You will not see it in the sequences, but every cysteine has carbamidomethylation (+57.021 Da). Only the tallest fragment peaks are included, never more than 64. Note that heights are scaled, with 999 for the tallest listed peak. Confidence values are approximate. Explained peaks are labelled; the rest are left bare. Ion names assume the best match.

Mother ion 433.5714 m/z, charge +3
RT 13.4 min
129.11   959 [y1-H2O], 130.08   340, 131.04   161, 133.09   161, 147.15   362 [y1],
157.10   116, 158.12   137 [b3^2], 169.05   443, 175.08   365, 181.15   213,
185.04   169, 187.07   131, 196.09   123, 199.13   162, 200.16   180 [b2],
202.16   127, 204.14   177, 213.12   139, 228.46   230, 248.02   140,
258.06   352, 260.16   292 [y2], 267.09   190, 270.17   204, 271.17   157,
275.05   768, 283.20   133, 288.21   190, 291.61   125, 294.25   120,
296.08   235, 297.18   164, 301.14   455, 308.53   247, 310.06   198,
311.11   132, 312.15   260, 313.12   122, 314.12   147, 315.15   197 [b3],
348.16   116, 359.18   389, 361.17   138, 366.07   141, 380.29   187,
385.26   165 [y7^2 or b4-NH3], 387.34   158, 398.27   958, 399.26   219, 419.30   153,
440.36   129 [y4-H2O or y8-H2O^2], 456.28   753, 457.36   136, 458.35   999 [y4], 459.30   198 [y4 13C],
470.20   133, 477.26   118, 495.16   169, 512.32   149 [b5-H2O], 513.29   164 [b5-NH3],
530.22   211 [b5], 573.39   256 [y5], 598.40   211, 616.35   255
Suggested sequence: AKDSQPVDPTLK
Probability correct: 99%
Elemental formula: C56H95N15O20; Calculated mass: 1297.6878 Da; Mass error: +3.5 ppm; Intensity explained: 27%; Bond coverage: 7 of 11; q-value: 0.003; From protein: glutathione transferase (LOC100153094, A0A4X1V1P3); Residues: 274-285; Organism: Sus scrofa; Measured neutral mass: 1297.692 Da; Stretches of unproven order: A1-K2, S4-Q5, P6-V7, P9-T10

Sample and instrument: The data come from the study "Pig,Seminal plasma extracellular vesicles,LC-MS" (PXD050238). The sample is from Sus scrofa domesticus. Extracellular vesicles isolated from seminal plasma by differential ultracentrifugation and 0.22 µm filtration; lysed in 8 M urea, reduced, alkylated, trypsin-digested by FASP; C18 nano-LC with 12-step separation on Orbitrap Fusion, data-dependent MS/MS. Conditions of this sample: strain: Yorkshire; material: seminal plasma extracellular vesicles; extract: ultracentrifugation-isolated vesicles, urea lysis, FASP trypsin digest. The proteins underwent trypsin digestion. Spectra were recorded on Orbitrap Fusion using HCD fragmentation. Fragment masses are of low resolution, good to about 0.5 m/z.